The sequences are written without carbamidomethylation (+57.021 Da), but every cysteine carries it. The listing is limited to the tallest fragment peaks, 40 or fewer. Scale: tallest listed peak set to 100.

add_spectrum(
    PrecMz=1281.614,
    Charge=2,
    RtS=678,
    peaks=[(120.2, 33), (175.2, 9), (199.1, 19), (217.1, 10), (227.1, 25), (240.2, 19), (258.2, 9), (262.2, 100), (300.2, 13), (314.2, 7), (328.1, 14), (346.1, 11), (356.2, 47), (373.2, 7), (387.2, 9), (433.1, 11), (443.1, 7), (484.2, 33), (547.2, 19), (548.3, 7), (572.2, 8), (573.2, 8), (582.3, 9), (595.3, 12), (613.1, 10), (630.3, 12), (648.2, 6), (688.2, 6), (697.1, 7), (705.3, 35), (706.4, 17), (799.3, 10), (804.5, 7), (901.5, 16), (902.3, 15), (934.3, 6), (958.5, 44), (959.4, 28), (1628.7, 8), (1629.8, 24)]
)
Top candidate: ESFSPEEKEEGELIGPVGTGLDSR 90%
Modifications: none | Molecular formula: C109H172N28O43 | Intensity explained: 57% | Backbone bonds with an ion: 10 of 23 | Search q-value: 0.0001 | Observed mass: 2561.213 Da | Stretches of unproven order: E1-S2, F3-K8, E9-I14, G20-D22
Peaks accounted for: y2 262.2; y10 958.5; y7 705.3; immonium F 120.2; y10 isotope 959.4; y5 547.2; b2-H2O 199.1; y7 isotope 706.4; y9 901.5; y6-H2O 630.3; b3-H2O 346.1; b4-H2O 433.1; b2 217.1; y1 175.2; y16 1628.7; y8 804.5; b8 934.3; y7-NH3 688.2; y6 648.2

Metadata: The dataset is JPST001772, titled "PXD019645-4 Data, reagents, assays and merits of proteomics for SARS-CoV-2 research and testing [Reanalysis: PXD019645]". Peptides were generated by digestion with trypsin. The measurements were made on Orbitrap Fusion Lumos. Fragment masses are of low resolution, good to about 0.5 m/z.